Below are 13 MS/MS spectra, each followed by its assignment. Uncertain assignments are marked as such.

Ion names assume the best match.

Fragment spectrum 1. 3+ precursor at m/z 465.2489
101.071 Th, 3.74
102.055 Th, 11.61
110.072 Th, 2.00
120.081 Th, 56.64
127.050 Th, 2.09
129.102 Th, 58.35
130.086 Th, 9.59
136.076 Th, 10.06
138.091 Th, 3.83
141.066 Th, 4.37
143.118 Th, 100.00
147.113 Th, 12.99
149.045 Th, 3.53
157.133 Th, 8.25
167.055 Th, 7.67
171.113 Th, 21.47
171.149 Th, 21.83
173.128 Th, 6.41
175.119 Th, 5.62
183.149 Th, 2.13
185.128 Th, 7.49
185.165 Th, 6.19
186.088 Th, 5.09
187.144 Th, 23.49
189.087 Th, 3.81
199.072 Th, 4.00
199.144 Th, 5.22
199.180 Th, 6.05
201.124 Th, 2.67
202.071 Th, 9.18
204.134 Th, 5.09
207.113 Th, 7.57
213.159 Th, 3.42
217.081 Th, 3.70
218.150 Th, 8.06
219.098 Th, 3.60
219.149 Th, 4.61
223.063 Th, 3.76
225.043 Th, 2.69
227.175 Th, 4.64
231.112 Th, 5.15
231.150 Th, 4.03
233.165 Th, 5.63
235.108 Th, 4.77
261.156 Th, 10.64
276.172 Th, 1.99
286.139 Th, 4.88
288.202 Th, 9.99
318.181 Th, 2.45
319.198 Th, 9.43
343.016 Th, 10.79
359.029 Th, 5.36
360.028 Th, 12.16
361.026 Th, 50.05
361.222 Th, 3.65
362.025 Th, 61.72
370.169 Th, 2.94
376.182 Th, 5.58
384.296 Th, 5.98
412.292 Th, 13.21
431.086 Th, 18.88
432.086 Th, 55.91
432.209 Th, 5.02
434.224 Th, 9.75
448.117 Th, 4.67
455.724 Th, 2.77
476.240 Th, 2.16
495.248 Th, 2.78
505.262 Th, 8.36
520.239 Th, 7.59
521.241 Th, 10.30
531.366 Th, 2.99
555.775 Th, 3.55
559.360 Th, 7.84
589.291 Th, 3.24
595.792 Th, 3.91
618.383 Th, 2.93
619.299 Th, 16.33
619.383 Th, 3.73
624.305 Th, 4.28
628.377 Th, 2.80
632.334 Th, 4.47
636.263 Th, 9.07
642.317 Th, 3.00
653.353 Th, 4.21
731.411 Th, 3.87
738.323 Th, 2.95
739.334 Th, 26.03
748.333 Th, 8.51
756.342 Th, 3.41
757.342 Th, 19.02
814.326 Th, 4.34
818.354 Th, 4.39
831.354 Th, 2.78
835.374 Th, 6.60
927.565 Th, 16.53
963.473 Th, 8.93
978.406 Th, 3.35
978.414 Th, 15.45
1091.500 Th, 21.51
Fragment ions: 147.113 y1 +K, 218.150 y2 +A, 319.198 y3 +T, 434.224 y4 +D, 505.262 y5 +A, 619.299 y6 +N, 835.374 y8 +SE, 412.292 b4, 559.360 b5 +F, 129.102 y1-H2O, 130.086 y1-NH3, 201.124 y2-NH3, 818.354 y8-NH3, 628.377 b6-H2O, 384.296 a4, 531.366 a5, 102.055 E immonium, 120.081 F immonium
Leading candidate: KIAVFSENADTAK (prob. 99%)

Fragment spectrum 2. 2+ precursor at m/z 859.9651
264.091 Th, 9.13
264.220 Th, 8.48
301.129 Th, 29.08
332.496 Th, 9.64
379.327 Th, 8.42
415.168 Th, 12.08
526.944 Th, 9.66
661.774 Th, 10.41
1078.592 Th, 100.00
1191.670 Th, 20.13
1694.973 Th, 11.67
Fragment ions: 1078.592 y10, 1191.670 y11 +L, 301.129 b2 +NW, 415.168 b3 +N
Leading candidate: NWNILPSLSYIGVSR (prob. 90%)

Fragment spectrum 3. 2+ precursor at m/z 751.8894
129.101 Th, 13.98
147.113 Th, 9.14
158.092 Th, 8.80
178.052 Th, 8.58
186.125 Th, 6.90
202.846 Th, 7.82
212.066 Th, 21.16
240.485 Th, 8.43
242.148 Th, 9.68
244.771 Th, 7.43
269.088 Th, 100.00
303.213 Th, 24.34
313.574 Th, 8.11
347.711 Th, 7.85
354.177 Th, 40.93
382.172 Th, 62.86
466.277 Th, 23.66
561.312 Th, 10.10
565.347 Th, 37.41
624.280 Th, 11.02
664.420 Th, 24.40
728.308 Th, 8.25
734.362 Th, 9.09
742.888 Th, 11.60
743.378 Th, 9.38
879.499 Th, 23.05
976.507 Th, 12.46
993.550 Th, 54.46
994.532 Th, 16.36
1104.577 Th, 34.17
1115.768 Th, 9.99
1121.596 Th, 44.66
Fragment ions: 147.113 y1 +K, 303.213 y2 +R, 466.277 y3 +Y, 565.347 y4 +V, 664.420 y5 +V, 879.499 y7 +QS, 993.550 y8 +N, 1121.596 y9 +Q, 561.312 y9 2+, 212.066 b2 +N[Ammonia-loss]N, 269.088 b3 +G, 382.172 b4 +L, 624.280 b6 +QN, 129.101 y1-H2O, 976.507 y8-NH3, 1104.577 y9-NH3, 354.177 a4, 742.888 precursor-H2O 2+, 743.378 precursor-NH3 2+, 242.148 int LQ
Leading candidate: N[Ammonia-loss]NGLQNQSVVYRK (prob. 35%) / NN[Ammonia-loss]GLQNQSVVYRK (prob. 35%)
The doubt is over which residue is modified.

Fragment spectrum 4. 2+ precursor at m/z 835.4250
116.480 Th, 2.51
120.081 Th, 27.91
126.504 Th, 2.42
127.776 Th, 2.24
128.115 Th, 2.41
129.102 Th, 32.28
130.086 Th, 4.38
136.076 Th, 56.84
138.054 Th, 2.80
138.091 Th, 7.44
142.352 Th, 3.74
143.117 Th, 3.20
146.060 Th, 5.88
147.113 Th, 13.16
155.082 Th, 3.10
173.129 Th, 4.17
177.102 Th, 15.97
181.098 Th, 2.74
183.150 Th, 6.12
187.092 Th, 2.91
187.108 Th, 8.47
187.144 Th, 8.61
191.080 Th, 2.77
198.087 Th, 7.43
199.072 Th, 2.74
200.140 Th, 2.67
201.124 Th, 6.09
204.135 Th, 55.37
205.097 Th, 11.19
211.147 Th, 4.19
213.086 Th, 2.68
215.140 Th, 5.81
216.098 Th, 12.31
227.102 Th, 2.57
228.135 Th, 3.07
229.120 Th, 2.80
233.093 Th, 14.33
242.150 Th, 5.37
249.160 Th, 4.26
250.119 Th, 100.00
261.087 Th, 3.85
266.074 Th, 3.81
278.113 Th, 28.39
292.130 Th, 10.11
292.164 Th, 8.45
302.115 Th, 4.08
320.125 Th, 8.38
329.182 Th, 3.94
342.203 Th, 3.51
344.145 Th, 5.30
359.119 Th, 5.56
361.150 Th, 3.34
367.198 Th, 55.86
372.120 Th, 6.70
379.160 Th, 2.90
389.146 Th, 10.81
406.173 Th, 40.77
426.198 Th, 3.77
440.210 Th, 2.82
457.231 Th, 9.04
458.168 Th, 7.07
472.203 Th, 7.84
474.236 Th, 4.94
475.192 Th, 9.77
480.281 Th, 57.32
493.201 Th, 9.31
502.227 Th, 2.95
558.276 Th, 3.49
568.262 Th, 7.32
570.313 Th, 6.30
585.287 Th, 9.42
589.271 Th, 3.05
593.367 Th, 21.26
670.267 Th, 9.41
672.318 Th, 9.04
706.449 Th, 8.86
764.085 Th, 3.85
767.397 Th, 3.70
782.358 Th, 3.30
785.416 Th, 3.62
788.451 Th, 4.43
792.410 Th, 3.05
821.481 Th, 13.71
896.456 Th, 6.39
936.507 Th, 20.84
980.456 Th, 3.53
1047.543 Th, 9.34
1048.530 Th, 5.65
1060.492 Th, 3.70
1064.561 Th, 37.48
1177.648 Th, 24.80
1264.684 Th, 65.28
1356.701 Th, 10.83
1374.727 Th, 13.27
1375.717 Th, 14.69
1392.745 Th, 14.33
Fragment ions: nothing assigned
Leading candidate: no confident match

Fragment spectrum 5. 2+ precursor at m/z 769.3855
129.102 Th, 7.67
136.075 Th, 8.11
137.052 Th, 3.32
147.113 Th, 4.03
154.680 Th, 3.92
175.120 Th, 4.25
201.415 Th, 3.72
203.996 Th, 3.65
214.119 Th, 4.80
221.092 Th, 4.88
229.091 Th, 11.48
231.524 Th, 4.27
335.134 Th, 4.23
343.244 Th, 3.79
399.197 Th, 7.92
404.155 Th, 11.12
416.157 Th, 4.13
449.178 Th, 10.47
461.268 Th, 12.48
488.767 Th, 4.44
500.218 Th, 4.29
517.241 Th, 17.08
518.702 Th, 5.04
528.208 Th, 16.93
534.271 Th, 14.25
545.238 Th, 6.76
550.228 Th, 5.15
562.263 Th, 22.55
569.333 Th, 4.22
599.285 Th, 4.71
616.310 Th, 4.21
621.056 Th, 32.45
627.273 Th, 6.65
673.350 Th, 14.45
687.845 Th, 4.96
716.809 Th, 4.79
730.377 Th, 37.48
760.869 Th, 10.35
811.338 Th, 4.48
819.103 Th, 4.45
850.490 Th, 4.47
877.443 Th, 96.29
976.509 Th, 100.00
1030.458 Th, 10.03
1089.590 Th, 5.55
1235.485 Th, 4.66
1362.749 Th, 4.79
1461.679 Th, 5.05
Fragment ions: 147.113 y1 +K, 461.268 y3 +KE[Carbamidomethyl], 673.350 y5 +PD, 730.377 y6 +G, 877.443 y7 +F, 976.509 y8 +V, 1089.590 y9 +I, 687.845 y12 2+ +GNN, 221.092 b2 +YG, 335.134 b3 +N, 449.178 b4 +N, 562.263 b5 +I, 129.102 y1-H2O, 545.238 b5-NH3, 760.869 precursor-NH3 2+, 229.091 int NN, 399.197 int GNNI, 136.075 Y immonium
Leading candidate: YGNNIVFGPDKE[Carbamidomethyl]K (prob. 55%) / YGNNIVFGPDK[Carbamidomethyl]EK (prob. 20%)
The doubt is over which residue is modified.

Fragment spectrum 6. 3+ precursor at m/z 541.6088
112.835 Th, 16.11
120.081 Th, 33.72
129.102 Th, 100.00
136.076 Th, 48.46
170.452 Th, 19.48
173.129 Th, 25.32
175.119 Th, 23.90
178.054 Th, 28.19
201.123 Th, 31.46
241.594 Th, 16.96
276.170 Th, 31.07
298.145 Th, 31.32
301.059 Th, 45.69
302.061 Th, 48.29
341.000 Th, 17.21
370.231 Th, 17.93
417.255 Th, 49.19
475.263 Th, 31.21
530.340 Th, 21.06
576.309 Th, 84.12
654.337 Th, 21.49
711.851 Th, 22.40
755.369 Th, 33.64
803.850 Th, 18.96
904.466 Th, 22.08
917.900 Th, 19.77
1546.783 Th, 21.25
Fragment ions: 175.119 y1 +R, 276.170 y2 +T, 475.263 y4 +AQ, 576.309 y5 +T, 904.466 y8 +D[Carbamidomethyl]GV, 654.337 y11 2+ +FKQ, 711.851 y12 2+ +D, 755.369 y13 2+ +S, 201.123 b2 +IS, 298.145 b3-H2O, 173.129 a2, 120.081 F immonium
Leading candidate: ISDFKQD[Carbamidomethyl]GVTAQTR (prob. 50%) / ISDFK[Carbamidomethyl]QDGVTAQTR (prob. 20%)
The doubt is over which residue is modified.

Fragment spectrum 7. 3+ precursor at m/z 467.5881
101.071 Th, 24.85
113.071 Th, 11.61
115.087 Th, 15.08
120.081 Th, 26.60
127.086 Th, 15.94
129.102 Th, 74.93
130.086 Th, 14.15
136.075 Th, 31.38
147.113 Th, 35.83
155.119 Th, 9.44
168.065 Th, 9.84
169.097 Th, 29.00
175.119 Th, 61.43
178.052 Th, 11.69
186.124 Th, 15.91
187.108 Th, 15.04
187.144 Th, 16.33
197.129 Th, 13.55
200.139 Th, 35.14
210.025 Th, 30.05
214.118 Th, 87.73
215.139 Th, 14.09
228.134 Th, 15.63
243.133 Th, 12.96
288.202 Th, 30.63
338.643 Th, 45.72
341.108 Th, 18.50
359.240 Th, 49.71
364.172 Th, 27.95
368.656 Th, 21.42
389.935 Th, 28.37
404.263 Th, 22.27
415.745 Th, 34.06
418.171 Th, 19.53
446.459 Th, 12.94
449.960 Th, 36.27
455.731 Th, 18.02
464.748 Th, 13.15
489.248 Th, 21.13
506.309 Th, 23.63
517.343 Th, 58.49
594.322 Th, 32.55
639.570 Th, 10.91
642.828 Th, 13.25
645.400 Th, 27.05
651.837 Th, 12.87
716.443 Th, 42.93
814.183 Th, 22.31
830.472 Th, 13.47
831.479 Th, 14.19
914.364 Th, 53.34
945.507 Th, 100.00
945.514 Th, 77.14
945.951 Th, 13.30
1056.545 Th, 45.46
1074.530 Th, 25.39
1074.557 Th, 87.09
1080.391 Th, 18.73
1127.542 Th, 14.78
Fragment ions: 147.113 y1 +K, 404.263 y3 +TR, 517.343 y4 +I, 645.400 y5 +Q, 716.443 y6 +A, 830.472 y7 +N, 415.745 y7 2+, 945.514 y8 +N[Deamidated], 1074.557 y9 +E, 594.322 y10 2+ +L, 214.118 b2 +VN, 129.102 y1-H2O, 130.086 y1-NH3, 464.748 y8-NH3 2+, 1056.545 y9-H2O, 642.828 y11-NH3 2+, 186.124 a2, 101.071 Q immonium, 831.479 y7 13C
Leading candidate: VNLEN[Deamidated]NAQITRK (prob. 90%) / VNLENN[Deamidated]AQITRK (prob. 5%)
The doubt is over which residue is modified.

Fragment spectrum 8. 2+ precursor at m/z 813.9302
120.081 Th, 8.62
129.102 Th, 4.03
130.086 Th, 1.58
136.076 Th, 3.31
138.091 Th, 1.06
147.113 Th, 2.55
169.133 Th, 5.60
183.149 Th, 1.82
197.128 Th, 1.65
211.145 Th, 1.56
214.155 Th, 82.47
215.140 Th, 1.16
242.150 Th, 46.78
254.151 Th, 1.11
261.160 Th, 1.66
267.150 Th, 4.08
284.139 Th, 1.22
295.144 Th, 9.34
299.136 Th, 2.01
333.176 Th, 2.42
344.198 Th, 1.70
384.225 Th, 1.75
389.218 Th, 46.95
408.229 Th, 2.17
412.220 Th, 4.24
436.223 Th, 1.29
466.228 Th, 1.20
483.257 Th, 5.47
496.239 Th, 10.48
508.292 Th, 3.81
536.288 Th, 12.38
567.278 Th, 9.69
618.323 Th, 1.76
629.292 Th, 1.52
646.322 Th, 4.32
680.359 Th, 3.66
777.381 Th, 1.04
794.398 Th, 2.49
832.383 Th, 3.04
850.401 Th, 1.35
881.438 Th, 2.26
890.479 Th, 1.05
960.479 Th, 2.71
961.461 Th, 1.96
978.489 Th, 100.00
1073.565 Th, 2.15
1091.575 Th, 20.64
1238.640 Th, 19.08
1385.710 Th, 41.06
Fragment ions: 147.113 y1 +K, 333.176 y3 +GE, 496.239 y4 +Y, 567.278 y5 +A, 680.359 y6 +L, 794.398 y7 +N, 881.438 y8 +S, 978.489 y9 +P, 1091.575 y10 +L, 1238.640 y11 +F, 1385.710 y12 +F, 242.150 b2 +[Carbamidomethyl]-AI, 389.218 b3 +F, 536.288 b4 +F, 129.102 y1-H2O, 130.086 y1-NH3, 777.381 y7-NH3, 960.479 y9-H2O, 961.461 y9-NH3, 1073.565 y10-H2O, 214.155 a2, 508.292 a4, 183.149 int LP-CO, 211.145 int LP, 261.160 int IF, 267.150 int FF-CO, 295.144 int FF, 299.136 int PSN, 408.229 int IFF, 412.220 int LPSN, 483.257 int PSNLA, 646.322 int PSNLAY, 120.081 F immonium, 136.076 Y immonium
Leading candidate: [Carbamidomethyl]-AIFFLPSNLAYGEK (prob. 70%)

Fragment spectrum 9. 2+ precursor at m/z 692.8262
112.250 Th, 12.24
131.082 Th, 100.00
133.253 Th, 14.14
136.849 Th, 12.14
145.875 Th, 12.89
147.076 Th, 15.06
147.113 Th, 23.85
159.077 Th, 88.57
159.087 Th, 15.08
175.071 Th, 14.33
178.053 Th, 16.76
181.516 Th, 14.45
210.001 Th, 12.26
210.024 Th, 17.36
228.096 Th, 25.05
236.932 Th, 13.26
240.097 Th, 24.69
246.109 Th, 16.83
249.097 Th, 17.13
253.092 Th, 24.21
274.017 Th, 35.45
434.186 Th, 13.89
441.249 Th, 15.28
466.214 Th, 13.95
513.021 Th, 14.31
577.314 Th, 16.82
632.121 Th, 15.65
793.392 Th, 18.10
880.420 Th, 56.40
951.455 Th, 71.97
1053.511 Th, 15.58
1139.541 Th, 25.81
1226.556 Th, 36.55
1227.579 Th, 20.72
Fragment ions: 147.113 y1 +K, 577.314 y5, 793.392 y7 +TD, 880.420 y8 +S, 951.455 y9 +A, 1139.541 y11 +ST, 1226.556 y12 +S, 159.077 b2 +SA, 246.109 b3 +S, 434.186 b5 +ST, 228.096 b3-H2O, 131.082 a2, 147.076 int SS-CO, 175.071 int SS
Leading candidate: SASSTASTDTTLS[Formyl]K (prob. 30%) / SASSTASTDT[Formyl]TLSK (prob. 25%) / SASSTASTDTT[Formyl]LSK (prob. 25%)
The doubt is over which residue is modified.

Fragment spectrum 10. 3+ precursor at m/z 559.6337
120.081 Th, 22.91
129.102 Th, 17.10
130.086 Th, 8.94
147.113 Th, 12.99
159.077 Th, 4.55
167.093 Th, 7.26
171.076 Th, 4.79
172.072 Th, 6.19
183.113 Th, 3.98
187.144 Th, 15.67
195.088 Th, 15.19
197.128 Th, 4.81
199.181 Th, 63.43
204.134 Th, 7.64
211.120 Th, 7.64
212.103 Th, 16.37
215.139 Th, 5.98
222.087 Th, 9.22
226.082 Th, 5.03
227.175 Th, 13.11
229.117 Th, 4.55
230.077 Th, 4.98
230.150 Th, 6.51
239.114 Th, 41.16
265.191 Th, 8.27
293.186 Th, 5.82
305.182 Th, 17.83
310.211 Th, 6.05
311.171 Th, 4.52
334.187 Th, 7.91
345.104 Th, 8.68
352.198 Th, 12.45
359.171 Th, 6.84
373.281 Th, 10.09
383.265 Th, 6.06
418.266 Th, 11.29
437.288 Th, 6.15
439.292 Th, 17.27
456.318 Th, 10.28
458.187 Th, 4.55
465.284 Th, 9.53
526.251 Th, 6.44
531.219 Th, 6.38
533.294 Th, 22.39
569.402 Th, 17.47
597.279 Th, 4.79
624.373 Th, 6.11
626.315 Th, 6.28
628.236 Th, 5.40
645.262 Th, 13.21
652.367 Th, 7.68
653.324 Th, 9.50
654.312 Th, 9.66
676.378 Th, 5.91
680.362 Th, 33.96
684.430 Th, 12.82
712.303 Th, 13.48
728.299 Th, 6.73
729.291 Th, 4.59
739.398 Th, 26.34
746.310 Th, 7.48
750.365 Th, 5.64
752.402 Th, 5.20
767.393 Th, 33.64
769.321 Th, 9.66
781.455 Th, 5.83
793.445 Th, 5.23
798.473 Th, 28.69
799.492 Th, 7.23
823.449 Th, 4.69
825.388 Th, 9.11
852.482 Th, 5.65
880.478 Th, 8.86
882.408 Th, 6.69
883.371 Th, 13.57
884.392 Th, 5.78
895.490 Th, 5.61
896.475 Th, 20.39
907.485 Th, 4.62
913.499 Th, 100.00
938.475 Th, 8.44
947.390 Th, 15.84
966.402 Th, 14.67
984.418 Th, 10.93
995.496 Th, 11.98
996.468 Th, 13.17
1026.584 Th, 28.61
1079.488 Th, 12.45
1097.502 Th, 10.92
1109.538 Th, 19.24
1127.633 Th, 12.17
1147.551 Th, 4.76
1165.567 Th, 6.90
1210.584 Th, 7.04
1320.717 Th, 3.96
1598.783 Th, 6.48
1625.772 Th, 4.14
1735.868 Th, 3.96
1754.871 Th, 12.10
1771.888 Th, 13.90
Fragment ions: 147.113 y1 +K, 204.134 y2 +G, 305.182 y3 +T, 418.266 y4 +I, 533.294 y5 +D, 680.362 y6 +F, 793.445 y7 +I, 907.485 y8 +N, 1320.717 y11 +KE[Carbamidomethyl]V, 129.102 y1-H2O, 130.086 y1-NH3, 226.082 b2-H2O, 653.324 b5-H2O, 654.312 b5-NH3, 120.081 F immonium
Leading candidate: ENIKE[Carbamidomethyl]VNIFDITGK (prob. 45%) / ENIK[Carbamidomethyl]EVNIFDITGK (prob. 15%) / [Carbamidomethyl]-ENIKEVNIFDITGK (prob. 10%)
The doubt is over which residue is modified.

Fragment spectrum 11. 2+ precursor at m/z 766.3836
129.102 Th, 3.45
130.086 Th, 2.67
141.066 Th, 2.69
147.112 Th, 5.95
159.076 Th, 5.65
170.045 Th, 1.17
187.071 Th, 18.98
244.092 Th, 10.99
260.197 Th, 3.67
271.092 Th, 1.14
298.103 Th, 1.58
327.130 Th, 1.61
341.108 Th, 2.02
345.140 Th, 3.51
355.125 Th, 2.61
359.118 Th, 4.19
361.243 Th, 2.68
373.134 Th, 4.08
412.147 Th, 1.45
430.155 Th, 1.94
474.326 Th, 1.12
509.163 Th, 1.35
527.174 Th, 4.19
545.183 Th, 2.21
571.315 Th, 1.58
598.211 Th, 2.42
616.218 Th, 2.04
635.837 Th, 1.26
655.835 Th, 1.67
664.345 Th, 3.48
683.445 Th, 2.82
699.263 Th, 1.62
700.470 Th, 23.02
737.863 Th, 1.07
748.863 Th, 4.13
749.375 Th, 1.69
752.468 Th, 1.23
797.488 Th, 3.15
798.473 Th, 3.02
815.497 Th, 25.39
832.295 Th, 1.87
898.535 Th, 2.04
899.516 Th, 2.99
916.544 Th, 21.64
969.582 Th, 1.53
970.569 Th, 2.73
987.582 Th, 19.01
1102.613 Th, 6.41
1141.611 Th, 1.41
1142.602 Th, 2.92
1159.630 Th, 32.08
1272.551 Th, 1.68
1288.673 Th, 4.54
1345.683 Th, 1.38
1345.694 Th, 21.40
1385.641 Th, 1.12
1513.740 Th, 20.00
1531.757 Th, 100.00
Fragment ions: 147.112 y1 +K, 260.197 y2 +I, 1102.613 y11, 1159.630 y12 +G, 373.134 b3 +[Carbamidomethyl]-AED, 430.155 b4 +G, 1272.551 b13, 1385.641 b14 +I, 129.102 y1-H2O, 130.086 y1-NH3, 1141.611 y12-H2O, 1142.602 y12-NH3, 571.315 y12-H2O 2+, 355.125 b3-H2O, 412.147 b4-H2O, 345.140 a3, 1531.757 precursor
Leading candidate: [Carbamidomethyl]-AEDGLNTTIGEGGIK (prob. 15%) / AE[Carbamidomethyl]DGLNTTIGEGGIK (prob. 10%) / AED[Carbamidomethyl]GLNTTIGEGGIK (prob. 10%) / [Carbamidomethyl]-ADEGLNTTIGEGGIK (prob. 5%)

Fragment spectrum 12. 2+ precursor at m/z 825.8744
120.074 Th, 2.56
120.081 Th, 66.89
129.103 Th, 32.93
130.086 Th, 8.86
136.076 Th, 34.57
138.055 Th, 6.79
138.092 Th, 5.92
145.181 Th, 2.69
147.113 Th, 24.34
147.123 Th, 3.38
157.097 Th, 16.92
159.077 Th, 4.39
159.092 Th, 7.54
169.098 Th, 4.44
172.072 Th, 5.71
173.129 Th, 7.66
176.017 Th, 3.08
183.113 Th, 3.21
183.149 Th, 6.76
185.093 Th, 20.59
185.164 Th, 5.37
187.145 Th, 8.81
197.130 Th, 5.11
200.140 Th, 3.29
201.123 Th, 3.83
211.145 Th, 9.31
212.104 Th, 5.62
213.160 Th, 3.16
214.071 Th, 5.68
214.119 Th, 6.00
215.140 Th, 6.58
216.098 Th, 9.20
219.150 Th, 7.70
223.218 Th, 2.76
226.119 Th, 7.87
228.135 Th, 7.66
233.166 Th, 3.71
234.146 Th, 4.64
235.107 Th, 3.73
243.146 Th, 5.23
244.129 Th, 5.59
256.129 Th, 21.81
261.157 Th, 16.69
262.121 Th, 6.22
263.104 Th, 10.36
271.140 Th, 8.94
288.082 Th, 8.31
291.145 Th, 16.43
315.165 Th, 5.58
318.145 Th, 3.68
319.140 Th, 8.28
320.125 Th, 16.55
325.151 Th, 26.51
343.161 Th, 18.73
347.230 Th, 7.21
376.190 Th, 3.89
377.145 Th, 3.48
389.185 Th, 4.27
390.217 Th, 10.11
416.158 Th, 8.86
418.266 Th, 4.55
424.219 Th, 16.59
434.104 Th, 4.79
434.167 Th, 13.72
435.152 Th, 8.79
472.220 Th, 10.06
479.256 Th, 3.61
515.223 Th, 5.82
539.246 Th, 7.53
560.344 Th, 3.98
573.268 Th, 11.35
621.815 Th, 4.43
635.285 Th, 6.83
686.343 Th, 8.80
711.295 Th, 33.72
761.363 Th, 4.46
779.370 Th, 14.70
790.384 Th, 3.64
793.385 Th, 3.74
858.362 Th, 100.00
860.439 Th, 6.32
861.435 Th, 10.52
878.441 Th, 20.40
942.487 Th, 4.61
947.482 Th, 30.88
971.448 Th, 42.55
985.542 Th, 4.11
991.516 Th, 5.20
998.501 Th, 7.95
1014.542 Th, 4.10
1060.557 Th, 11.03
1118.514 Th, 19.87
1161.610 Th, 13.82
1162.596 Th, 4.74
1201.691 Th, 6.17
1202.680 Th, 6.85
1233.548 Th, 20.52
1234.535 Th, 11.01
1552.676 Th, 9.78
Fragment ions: 147.113 y1 +K, 261.157 y2 +N, 424.219 y3 +Y, 539.246 y4 +D, 711.295 y5 +D[Carbamidomethyl], 858.362 y6 +F, 971.448 y7 +I, 1118.514 y8 +F, 1233.548 y9 +D, 157.097 b2 +VG, 214.119 b3 +G, 271.140 b4 +G, 793.385 b8, 130.086 y1-NH3, 243.146 y2-H2O, 244.129 y2-NH3, 515.223 b6-H2O, 129.103 a2, 172.072 int GGG, 235.107 int FD-CO, 262.121 int GGF, 263.104 int FD, 288.082 int D[Carbamidomethyl]D, 319.140 int GGGF, 320.125 int FD[Carbamidomethyl], 376.190 int DFI, 377.145 int GGFD, 435.152 int FD[Carbamidomethyl]D, 120.081 F immonium, 136.076 Y immonium
Leading candidate: VGGGFDFIFD[Carbamidomethyl]DYNK (prob. 75%)

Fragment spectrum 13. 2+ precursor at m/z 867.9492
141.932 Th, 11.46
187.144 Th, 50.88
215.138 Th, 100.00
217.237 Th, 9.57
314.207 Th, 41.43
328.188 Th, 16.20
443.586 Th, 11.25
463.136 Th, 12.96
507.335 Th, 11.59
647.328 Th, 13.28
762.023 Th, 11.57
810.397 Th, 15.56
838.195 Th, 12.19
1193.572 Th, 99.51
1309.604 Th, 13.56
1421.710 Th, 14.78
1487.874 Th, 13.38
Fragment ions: 647.328 y6, 810.397 y7 +Y, 1193.572 y11, 215.138 b2 +TL, 314.207 b3 +V, 187.144 a2, 328.188 int VLD
Leading candidate: TLVLDPTNAYASQS[Formyl]VK (prob. 20%) / TLVLDPTNAYAS[Formyl]QSVK (prob. 20%)
The doubt is over which residue is modified.

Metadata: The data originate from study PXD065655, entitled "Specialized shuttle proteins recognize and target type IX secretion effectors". Taxonomy: Flavobacterium johnsoniae. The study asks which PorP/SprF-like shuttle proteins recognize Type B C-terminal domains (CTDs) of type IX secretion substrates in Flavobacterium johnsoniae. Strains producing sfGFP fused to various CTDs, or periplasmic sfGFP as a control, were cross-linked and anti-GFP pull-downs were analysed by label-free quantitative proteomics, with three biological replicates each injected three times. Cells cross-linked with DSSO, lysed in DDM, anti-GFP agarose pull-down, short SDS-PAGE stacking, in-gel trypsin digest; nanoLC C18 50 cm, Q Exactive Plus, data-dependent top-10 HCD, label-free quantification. Cleavage enzyme: trypsin. Instrument for these spectra: Q Exactive Plus. Fragments with a clear isotope pattern were recalculated as singly charged ions.